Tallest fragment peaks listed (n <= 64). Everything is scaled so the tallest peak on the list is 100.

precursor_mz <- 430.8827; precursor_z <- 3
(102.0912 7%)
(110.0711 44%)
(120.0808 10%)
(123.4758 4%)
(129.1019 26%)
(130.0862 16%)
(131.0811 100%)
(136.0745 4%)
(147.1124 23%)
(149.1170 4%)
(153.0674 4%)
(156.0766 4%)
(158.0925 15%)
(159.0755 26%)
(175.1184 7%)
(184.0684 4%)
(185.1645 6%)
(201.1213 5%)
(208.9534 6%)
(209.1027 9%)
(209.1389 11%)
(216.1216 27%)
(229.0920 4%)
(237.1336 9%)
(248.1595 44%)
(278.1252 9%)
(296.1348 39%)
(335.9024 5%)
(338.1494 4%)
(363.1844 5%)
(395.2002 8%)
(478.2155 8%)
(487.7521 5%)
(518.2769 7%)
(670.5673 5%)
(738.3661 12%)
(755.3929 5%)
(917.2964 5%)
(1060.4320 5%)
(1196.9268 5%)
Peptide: SASAHVFIDDTK
Probability: 99%
PTMs: none
Calculated mass: 1289.6252 Da
Explained intensity: 74%
Bond coverage: 7 of 11
Order not fixed by the main ion series: S1-A2, S3-A4, H5-V6, F7-I8
What each peak is:
- a2, 131.0811
- imm. H, 110.0711
- y2, 248.1595
- int(SAH), 296.1348
- y1-H2O, 129.1019
- b2, 159.0755
- y1, 147.1124
- y1-NH3, 130.0862
- y6, 738.3661
- int(HV-CO), 209.1389
- imm. F, 120.0808
- int(HV), 237.1336
- int(AH), 209.1027
- int(SAH-H2O), 278.1252
- y4, 478.2155
- int(SAHV), 395.2002
- y8^2, 487.7521
- y3, 363.1844

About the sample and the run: Peptides were produced with trypsin as the protease. The mass spectrometer was Q Exactive. The software merged each recognised isotope cluster into one peak at charge 1.